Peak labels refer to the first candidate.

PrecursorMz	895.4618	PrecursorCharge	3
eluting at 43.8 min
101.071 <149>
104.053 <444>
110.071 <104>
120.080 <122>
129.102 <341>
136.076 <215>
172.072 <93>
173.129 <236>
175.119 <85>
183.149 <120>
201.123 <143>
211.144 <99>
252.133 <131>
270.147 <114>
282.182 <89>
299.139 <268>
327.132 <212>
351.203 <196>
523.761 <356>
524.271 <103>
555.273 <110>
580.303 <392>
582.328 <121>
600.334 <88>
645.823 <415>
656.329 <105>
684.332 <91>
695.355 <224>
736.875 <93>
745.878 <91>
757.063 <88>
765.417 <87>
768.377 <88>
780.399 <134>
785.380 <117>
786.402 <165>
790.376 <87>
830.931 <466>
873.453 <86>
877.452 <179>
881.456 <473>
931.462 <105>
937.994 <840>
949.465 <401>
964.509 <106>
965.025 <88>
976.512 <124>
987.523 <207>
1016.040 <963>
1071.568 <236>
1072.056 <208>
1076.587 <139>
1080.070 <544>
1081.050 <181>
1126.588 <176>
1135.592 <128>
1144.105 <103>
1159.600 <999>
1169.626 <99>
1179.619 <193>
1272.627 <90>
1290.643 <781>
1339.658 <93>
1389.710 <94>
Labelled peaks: 101.071 = immonium Q, 104.053 = immonium M, 120.080 = immonium F, 136.076 = immonium Y, 175.119 = y1, 299.139 = a2, 327.132 = b2, 830.931 = y14++, 881.456 = y15++, 937.994 = y16++, 987.523 = y17++, 1016.040 = y18++, 1071.568 = y19-NH3++, 1080.070 = y19++, 1135.592 = y20-NH3++, 1144.105 = y20++, 1179.619 = y21++
Peptide call: YYAQQGVITPEMEFVAIRENLGR
Probability: 0.90
Modified residues: none
Molecular formula: C120H186N32O36S
Monoisotopic mass: 2683.3428 Da
Error: +7.7 ppm
Bonds covered: 9 of 22
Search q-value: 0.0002
Measured neutral mass: 2683.364 Da

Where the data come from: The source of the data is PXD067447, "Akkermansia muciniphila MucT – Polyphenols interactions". The sample was sourced from Akkermansia muciniphila ATCC BAA-835. Recorded for this sample: strain: MucT (ATCC BAA-835); material: cells; medium: basal medium; treatment: vehicle control; time: 12 h. The digest was prepared with trypsin. MS2 spectra: HCD, acquired on Orbitrap Exploris 480.